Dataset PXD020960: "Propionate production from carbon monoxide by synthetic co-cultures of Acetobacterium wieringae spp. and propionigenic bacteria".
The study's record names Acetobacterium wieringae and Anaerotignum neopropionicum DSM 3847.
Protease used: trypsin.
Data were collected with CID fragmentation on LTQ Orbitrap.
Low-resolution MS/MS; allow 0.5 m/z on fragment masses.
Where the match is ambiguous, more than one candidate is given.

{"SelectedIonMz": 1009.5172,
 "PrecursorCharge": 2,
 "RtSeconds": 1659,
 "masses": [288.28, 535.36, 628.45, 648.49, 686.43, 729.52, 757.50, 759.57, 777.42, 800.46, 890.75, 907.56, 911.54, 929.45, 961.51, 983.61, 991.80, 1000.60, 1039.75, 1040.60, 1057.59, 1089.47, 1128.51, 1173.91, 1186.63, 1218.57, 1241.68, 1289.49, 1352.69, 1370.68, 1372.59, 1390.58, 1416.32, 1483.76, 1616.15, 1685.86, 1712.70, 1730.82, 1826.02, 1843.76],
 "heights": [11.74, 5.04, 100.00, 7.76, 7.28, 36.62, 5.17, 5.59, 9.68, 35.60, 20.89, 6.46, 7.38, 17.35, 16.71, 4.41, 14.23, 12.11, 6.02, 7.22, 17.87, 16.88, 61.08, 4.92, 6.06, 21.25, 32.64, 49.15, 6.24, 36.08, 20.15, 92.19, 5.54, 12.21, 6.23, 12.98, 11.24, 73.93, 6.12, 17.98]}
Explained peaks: 628.45 -> y5, 1390.58 -> b13, 1730.82 -> b16, 1128.51 -> y10, 1289.49 -> b12, 729.52 -> y6, 1370.68 -> y12, 800.46 -> y7, 1241.68 -> y11, 1218.57 -> b11, 890.75 -> b8, 1372.59 -> b13-H2O, 1843.76 -> b17, 1057.59 -> y9, 929.45 -> y8, 1089.47 -> b10, 961.51 -> b9, 1685.86 -> y15, 1483.76 -> y13, 1000.60 -> p-H2O++, 288.28 -> y2, 1712.70 -> b16-H2O, 777.42 -> b7, 648.49 -> b6, 911.54 -> y8-H2O, 1040.60 -> y9-NH3, 907.56 -> y16++, 1352.69 -> y12-H2O, 1826.02 -> b17-H2O, 1039.75 -> y9-H2O, 759.57 -> b7-H2O, 535.36 -> b5
Match: GFKSDIEIAQEATPQDIR
Conf.: 0.99
Close rivals: none found
Calculated monoisotopic mass: 2017.0116 Da
Precursor mass error: +4.1 ppm
Intensity explained: 94%
Measured neutral mass: 2017.020 Da